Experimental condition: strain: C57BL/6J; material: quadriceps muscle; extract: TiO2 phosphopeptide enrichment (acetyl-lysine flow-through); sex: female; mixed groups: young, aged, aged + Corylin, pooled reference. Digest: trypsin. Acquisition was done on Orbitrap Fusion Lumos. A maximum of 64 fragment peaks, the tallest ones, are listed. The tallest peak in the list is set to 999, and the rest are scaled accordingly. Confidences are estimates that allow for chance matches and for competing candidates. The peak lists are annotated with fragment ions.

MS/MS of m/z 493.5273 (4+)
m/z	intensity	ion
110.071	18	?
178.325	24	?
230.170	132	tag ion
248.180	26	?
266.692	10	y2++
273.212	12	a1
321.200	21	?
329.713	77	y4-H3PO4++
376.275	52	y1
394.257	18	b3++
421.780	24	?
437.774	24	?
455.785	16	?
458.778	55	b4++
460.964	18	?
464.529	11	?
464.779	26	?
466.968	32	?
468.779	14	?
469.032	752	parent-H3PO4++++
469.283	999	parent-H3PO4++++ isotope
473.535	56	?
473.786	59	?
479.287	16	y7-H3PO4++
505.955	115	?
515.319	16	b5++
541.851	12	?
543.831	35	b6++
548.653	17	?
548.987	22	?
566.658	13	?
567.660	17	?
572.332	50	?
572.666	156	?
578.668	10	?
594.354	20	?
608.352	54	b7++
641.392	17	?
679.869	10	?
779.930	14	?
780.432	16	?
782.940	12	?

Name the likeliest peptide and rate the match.
(tmt)-AK(tmt)EELGEGS(ph)RK(tmt) 0.99

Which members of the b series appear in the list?
b3, b4, b5, b6 and b7.